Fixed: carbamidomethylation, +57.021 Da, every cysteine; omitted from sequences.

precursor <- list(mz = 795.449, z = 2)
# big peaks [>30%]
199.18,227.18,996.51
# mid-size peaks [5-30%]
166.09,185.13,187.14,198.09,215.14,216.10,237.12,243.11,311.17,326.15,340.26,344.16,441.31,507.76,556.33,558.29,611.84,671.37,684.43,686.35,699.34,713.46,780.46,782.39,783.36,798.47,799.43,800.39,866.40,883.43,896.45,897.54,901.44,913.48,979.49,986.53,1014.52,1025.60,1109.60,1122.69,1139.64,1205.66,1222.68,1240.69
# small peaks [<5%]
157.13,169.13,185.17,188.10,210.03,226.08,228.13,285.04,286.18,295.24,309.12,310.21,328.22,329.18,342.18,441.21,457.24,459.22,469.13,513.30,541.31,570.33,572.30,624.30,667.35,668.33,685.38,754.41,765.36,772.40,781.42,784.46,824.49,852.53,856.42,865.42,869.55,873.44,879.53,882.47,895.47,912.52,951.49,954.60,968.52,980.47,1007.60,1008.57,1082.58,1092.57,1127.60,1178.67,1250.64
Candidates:
1) LLITDKNVQNTIAF (prob. 99%)
Calculated mass: 1588.8825 Da
Share of listed intensity explained: 59%
Source protein: Hydroxyacid-oxoacid transhydrogenase, mitochondrial (hphd-1, Q9U2M4)
Location: 74-87
Specificity: one end was not made by the enzyme
Order not shown by the fragments: none
Ions assigned: b2+ at 227.18, a2+ at 199.18, y1+ at 166.09, b8+ at 897.54, b9+ at 1025.60, y2+ at 237.12, b7+ at 798.47, internal IT at 215.14, b11+ at 1240.69, internal IT-CO at 187.14, internal NT-H2O at 198.09, b11-H2O++ at 611.84, b11-H2O+ at 1222.68, internal NT at 216.10, b3+ at 340.26, internal IA at 185.13, internal QNT at 344.16, internal QNT-H2O at 326.15, b7-H2O+ at 780.46, b6+ at 684.43, internal QN at 243.11, b5+ at 556.33, b4+ at 441.31, internal NTI-H2O at 311.17, b10+ at 1139.64, internal TDKN at 459.22, internal LIT at 328.22, b10++ at 570.33, internal NT-CO at 188.10, internal DKNV at 457.24, a8+ at 869.55, b9-NH3+ at 1008.57, internal NVQ at 342.18, internal LIT-H2O at 310.21, internal IA-CO at 157.13, y11+ at 1250.64, internal NTI at 329.18, b9++ at 513.30, internal VQ at 228.13, b9-H2O+ at 1007.60, b8-H2O+ at 879.53, internal TIA at 286.18

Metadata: This sample is of Caenorhabditis elegans origin. Digested with chymotrypsin.